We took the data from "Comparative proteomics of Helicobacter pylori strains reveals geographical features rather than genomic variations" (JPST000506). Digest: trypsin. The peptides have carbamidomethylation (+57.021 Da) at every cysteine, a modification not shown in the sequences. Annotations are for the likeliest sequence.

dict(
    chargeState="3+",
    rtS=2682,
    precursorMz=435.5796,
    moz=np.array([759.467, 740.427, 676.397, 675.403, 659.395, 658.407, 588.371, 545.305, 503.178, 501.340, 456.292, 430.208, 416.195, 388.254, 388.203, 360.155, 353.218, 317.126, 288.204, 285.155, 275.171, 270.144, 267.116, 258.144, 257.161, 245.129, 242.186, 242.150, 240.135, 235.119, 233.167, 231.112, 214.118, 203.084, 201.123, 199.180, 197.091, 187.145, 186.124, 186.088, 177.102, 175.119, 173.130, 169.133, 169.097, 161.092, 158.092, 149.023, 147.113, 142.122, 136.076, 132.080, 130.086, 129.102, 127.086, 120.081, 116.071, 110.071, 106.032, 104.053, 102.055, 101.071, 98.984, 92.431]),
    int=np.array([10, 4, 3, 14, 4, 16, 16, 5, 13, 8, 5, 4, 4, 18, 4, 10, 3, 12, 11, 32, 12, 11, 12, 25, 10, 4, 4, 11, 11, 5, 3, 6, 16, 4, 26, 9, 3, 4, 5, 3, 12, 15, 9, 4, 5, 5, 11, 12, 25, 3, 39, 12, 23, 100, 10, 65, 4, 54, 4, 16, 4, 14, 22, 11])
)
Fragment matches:
mz,ion
147.113,y1
275.171,y2
388.254,y3
501.340,y4
588.371,y5
675.403,y6
214.118,b2
285.155,b3
416.195,b4
129.102,y1-H2O
130.086,y1-NH3
258.144,y2-NH3
197.091,b2-NH3
186.124,a2
257.161,a3
388.203,a4
317.126,int NAM
430.208,int NAML
101.071,imm. Q
104.053,imm. M
Candidate peptides:
1. VNAMLTSSLIQK	0.99
Mods: none
Chemical formula: C56H101N15O18S
Precursor error: -0.0 ppm